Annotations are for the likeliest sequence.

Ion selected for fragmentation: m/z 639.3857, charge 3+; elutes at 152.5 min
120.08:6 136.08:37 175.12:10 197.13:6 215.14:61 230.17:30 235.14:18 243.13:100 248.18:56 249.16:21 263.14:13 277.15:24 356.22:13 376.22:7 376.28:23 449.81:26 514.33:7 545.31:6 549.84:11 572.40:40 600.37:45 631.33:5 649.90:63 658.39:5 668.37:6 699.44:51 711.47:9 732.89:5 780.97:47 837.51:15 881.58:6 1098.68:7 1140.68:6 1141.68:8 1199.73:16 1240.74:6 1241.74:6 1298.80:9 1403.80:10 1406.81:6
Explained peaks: 376.28 -> y1, 572.40 -> y3, 449.81 -> y6²⁺, 514.33 -> y7²⁺, 1098.68 -> y8, 549.84 -> y8²⁺, 1199.73 -> y9, 600.37 -> y9²⁺, 1298.80 -> y10, 649.90 -> y10²⁺, 699.44 -> y11²⁺, 780.97 -> y12²⁺, 837.51 -> y13²⁺, 243.13 -> b2, 356.22 -> b3, 711.47 -> y4-NH3, 881.58 -> y6-NH3, 215.14 -> a2, 197.13 -> internal PV, 235.14 -> internal YV-CO, 249.16 -> internal IY-CO, 263.14 -> internal YV, 277.15 -> internal IY, 376.22 -> internal IYV, 136.08 -> imm Y, 230.17 -> tag ion
Leading candidate: LEIYVVTAEGLRPVK(+229.16)
Certainty: firm, 99%
Formula: C86[13C]4H151N20[15N]O24
Mass error: +0.4 ppm
Explained intensity: 83%
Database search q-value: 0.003
Protein's organism: Homo sapiens
Neutral mass: 1915.135 Da

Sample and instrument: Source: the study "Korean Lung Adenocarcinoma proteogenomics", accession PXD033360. The sample was prepared from Homo sapiens. Proteogenomic study of lung adenocarcinoma in never-smokers lacking EGFR and ALK alterations, integrating genome, transcriptome and TMT-based proteome and phosphoproteome of tumors and adjacent normal tissue. Tumors were classified into proliferation, immune, angiogenesis and metabolism subgroups with distinct outcomes. Each run is one high-pH fraction of a TMT 10-plex set mixing several patients' samples. Proteins were digested with trypsin. Which instrument and fragmentation? Q Exactive and HCD.